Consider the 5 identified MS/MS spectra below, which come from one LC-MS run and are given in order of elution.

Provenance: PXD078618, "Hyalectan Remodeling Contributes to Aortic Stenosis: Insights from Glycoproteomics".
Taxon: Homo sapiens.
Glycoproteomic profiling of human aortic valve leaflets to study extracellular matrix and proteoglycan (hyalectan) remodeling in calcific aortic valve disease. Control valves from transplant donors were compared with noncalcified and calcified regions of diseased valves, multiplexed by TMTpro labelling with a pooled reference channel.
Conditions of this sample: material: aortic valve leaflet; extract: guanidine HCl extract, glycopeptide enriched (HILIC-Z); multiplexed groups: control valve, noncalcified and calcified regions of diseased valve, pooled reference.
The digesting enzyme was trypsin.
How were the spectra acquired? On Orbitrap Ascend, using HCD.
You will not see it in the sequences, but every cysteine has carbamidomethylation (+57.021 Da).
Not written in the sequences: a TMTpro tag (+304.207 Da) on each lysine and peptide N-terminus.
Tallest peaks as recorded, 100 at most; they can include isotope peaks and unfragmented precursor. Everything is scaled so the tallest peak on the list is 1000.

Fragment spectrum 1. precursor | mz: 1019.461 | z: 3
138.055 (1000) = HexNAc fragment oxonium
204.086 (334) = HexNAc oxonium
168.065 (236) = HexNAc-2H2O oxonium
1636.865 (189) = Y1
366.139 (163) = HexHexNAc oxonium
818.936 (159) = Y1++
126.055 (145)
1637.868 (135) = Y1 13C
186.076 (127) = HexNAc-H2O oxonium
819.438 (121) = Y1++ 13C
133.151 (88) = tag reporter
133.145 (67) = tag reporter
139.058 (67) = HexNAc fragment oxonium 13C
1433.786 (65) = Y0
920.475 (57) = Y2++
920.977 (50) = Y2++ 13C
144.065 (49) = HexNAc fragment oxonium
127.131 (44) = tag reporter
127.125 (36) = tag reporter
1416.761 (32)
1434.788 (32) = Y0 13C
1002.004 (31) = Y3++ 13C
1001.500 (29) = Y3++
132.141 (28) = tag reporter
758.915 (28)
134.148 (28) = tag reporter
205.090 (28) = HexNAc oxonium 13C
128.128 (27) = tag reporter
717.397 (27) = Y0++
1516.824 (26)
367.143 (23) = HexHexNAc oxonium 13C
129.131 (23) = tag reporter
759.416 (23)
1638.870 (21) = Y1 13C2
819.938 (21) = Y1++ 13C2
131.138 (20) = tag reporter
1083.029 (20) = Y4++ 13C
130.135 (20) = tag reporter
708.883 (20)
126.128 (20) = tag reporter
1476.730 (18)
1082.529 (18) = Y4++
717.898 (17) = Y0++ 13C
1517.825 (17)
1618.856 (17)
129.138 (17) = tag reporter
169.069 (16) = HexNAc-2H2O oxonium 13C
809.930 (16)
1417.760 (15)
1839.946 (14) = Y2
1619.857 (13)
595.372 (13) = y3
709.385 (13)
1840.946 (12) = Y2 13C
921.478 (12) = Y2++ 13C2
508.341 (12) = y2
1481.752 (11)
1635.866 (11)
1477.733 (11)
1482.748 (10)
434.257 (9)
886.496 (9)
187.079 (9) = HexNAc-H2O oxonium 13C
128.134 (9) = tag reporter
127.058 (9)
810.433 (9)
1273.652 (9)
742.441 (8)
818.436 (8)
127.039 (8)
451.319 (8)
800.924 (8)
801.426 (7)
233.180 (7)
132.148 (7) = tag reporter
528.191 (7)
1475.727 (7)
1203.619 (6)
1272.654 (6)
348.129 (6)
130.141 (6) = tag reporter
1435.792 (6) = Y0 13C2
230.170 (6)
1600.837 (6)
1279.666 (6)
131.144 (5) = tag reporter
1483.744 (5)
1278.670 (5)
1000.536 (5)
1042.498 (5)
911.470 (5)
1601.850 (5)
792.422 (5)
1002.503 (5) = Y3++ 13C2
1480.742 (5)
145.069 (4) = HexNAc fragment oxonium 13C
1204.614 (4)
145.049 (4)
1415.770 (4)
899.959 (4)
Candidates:
1. EN[+1622.5816]GSFSGK	0.90
PTMs: an N-glycan of composition HexNAc4Hex5 on N2 | Share of listed intensity explained: 85% | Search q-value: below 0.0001 | Observed mass: 3055.361 Da

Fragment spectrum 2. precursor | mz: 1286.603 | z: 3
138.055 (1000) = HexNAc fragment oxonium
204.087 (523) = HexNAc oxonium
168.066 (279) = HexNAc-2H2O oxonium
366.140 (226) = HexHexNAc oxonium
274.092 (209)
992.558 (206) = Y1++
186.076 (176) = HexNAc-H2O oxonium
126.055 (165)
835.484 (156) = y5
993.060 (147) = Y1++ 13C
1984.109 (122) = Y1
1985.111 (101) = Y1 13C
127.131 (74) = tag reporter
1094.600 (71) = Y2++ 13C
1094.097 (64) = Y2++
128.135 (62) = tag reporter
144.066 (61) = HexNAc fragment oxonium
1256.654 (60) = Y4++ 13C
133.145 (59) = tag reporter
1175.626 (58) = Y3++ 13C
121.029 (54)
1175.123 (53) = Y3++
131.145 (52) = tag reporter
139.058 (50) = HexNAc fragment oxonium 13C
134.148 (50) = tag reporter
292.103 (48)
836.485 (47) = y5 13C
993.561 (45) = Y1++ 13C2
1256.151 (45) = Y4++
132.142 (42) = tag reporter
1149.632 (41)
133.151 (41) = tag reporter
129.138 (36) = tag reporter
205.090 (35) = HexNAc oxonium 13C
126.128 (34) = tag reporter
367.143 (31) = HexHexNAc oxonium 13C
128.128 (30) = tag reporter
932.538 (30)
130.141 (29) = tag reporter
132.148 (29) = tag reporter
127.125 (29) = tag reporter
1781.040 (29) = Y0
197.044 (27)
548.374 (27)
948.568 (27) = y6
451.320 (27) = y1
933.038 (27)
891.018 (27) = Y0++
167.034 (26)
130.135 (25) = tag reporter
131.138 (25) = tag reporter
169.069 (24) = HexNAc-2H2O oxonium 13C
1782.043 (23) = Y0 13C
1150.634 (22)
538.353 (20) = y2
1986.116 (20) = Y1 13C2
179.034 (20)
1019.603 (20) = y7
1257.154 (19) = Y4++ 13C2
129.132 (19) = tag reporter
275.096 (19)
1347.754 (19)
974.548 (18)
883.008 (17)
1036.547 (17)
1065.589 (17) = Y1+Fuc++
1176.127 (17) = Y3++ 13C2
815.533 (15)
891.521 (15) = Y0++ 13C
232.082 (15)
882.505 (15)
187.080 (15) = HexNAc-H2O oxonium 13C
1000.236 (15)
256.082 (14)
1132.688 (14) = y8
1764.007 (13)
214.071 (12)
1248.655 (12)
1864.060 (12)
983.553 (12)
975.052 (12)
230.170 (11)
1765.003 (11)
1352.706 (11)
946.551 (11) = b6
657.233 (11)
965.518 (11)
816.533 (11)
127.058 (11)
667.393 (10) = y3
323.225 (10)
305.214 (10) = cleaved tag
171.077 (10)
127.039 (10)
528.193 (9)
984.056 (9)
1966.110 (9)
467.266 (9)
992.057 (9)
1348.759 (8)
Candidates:
1. NETLALPAESK carrying about 2077 Da of N-glycan of unsettled composition	0.90
Observed mass: 3856.787 Da

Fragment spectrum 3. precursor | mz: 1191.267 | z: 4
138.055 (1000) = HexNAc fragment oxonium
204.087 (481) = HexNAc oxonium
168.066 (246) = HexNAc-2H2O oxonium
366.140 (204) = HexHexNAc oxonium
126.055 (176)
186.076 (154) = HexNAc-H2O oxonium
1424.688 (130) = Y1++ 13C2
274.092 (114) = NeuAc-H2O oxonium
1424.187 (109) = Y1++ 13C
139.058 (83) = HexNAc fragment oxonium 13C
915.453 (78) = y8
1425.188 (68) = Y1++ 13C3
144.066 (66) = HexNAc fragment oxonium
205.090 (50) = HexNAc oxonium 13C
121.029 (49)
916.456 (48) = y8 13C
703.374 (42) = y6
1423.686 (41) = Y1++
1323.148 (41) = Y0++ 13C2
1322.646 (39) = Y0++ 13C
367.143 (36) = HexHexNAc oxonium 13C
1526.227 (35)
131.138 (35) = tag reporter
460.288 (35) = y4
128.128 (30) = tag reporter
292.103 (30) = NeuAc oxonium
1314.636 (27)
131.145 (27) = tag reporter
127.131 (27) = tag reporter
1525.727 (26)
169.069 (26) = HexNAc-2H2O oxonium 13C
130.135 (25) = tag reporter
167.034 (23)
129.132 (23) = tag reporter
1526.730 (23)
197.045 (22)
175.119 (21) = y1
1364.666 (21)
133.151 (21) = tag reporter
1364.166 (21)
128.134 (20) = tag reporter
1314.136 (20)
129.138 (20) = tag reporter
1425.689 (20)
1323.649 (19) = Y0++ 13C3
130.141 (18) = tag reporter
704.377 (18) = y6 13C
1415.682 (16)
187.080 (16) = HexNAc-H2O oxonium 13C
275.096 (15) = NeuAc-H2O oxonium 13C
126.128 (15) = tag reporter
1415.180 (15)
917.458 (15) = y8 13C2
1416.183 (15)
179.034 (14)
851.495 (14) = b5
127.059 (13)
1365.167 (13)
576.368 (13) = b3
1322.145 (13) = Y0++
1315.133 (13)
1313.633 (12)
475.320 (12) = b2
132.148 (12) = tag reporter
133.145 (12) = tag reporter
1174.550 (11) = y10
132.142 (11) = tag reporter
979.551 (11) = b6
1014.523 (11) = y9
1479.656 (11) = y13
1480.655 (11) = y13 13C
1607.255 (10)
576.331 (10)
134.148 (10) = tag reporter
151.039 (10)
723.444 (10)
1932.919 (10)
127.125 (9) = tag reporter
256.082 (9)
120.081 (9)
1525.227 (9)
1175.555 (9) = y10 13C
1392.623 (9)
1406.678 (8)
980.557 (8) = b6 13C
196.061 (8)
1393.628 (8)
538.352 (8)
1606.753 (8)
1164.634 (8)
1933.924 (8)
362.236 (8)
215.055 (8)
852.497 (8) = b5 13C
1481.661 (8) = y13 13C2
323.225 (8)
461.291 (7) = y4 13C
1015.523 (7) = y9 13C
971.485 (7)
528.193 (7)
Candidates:
1. GLTFQQN[+2116.7564]ASSMCVPDQDTAIR at M+2	0.90
PTMs: an N-glycan of composition HexNAc5Hex5NeuAc1 on N7 | Share of listed intensity explained: 83% | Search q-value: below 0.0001 | Observed mass: 4761.039 Da (M+2 peak)

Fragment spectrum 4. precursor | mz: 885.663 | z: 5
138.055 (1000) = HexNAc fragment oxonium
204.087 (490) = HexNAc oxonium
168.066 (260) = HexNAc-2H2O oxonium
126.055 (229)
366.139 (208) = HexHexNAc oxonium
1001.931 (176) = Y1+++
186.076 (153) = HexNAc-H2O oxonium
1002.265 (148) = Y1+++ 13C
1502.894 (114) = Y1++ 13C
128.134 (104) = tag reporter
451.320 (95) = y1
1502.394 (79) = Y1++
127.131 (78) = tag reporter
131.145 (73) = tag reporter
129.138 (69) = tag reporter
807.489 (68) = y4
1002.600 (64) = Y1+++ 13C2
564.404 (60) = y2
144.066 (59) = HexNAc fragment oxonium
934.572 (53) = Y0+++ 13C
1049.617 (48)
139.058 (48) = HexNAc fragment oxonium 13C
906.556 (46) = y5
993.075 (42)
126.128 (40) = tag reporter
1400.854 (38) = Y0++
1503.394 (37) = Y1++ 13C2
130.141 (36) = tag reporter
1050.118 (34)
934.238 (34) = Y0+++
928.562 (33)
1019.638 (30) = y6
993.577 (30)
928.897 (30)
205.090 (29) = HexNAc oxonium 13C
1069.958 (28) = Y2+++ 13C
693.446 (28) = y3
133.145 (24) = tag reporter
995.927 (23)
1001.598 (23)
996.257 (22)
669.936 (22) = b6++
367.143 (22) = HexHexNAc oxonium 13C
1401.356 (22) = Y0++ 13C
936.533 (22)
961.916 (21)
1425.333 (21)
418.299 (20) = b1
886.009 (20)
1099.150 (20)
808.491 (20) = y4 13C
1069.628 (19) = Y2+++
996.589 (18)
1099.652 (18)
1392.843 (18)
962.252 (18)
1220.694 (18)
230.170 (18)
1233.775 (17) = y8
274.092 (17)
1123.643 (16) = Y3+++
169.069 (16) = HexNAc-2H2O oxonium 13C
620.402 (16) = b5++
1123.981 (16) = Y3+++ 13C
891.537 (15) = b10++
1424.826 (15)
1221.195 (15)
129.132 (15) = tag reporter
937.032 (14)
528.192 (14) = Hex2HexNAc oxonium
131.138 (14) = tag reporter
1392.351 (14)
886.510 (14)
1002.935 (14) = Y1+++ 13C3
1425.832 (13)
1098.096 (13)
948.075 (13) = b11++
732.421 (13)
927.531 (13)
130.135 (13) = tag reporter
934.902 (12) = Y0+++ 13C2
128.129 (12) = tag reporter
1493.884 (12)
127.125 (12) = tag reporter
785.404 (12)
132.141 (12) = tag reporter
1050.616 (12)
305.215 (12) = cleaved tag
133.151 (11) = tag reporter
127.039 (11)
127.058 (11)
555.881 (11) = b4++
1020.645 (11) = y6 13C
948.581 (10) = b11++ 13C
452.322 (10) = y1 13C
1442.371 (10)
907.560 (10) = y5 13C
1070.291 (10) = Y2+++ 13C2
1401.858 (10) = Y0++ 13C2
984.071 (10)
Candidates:
1. IFLKEVNDTLLVNELK plus an N-glycan near 1623 Da; its composition is open, taking the precursor as the M+1 isotope peak	0.90
Observed mass: 4423.279 Da

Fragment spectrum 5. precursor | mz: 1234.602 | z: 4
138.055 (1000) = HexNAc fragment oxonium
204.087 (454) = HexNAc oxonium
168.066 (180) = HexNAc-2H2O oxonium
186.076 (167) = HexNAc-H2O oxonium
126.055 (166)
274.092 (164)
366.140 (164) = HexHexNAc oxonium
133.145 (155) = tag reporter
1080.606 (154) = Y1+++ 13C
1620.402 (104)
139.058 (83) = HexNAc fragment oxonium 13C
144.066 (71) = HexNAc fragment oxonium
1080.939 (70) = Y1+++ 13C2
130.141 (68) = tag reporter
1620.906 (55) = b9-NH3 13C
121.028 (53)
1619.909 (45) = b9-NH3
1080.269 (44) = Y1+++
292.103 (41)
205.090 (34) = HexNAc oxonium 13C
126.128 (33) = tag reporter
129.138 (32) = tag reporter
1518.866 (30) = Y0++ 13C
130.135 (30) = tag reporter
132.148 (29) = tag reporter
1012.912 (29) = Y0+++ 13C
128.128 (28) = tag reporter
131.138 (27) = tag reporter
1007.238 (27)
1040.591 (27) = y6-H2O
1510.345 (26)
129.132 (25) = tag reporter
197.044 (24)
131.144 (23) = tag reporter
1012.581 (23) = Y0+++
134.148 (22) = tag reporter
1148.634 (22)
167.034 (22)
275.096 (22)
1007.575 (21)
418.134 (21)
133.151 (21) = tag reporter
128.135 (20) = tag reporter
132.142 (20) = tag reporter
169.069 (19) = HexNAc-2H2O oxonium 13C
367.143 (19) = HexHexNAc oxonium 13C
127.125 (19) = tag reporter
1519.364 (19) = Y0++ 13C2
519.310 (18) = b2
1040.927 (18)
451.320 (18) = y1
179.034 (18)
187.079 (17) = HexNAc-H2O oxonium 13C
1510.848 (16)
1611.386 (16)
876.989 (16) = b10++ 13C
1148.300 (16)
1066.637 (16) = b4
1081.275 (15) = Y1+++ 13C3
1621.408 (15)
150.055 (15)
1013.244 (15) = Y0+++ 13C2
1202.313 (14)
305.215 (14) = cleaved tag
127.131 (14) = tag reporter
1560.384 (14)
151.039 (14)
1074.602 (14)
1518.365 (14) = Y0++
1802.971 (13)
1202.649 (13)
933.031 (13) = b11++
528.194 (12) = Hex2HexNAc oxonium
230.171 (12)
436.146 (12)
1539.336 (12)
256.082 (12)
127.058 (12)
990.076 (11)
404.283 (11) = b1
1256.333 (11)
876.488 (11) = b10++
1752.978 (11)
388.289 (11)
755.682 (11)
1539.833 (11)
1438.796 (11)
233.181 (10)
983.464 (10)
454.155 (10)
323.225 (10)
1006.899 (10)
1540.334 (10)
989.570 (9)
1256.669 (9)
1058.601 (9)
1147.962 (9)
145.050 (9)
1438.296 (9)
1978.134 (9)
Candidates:
1. VDKDLQSLEDILHQVENK, glycosylated (about 1899 Da of glycan, composition uncertain), taking the precursor as the M+1 isotope peak	0.90
Observed mass: 4934.379 Da